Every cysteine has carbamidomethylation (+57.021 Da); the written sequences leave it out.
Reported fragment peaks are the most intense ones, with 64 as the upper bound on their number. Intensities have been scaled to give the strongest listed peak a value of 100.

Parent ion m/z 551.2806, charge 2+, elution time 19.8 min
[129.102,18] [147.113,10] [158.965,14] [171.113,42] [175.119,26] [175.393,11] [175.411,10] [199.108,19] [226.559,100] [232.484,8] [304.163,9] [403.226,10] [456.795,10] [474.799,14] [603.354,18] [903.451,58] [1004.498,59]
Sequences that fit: {"PTGNESLVER": 0.99}
Chemical formula: C45H76N14O18
Calculated monoisotopic mass: 1100.5462 Da
Neutral mass: 1100.547 Da
Fragment annotation:
ion	m/z
y1	175.12
y2	304.16
y3	403.23
y5	603.35
y8	903.45
y9	1004.50
b2	199.11
a2	171.11

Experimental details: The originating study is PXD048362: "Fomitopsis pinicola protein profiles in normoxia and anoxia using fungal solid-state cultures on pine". The sample derives from Fomitopsis pinicola. Enzyme used for proteolysis: trypsin. Run on Orbitrap Exploris 480.